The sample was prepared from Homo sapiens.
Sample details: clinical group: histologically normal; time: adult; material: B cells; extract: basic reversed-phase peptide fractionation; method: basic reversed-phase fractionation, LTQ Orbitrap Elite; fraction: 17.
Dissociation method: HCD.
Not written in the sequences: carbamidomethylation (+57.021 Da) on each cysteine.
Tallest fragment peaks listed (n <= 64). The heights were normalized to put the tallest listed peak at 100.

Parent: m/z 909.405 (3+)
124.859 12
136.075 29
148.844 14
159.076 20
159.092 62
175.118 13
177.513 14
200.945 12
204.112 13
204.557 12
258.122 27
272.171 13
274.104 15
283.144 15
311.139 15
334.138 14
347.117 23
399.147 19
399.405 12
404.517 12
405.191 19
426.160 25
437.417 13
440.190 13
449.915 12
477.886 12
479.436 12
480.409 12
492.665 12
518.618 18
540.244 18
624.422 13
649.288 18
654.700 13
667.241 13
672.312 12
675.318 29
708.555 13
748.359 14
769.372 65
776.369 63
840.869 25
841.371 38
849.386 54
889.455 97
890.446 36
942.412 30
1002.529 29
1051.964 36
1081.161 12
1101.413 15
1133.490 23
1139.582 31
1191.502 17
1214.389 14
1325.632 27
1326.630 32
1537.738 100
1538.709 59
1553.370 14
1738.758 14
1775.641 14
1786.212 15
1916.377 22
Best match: ASDSTYFAWCPDGEHILTATCAPR (99%)
Modified residues: only the fixed ones; Molecular formula: C118H172N32O39S2; Monoisotopic mass: 2725.1901 Da; Explained intensity: 55%; Backbone bonds with an ion: 12 of 23; Protein: Eukaryotic translation initiation factor 2A (EIF2A, Q9BY44); Protein positions: 357-380; Taxon: Homo sapiens; Residues whose order the peaks leave open: A1-S2, S4-A8, P11-E14, A19-A22
Labelled peaks:
y1	175.118
y2	272.171
y6	675.318
y7	776.369
y8	889.455
y9	1002.529
y10	1139.582
y14	1537.738
y14++	769.372
y15++	849.386
y16++	942.412
b2	159.076
b3	274.104
y15-NH3++	840.869
int. AW	258.122
int. YF-CO	283.144
int. YF	311.139
int. WC	347.117
int. PDGE	399.147
int. FAW	405.191
int. PDGEHI	649.288
imm. Y	136.075
imm. W	159.092
y15-NH3++ M+1	841.371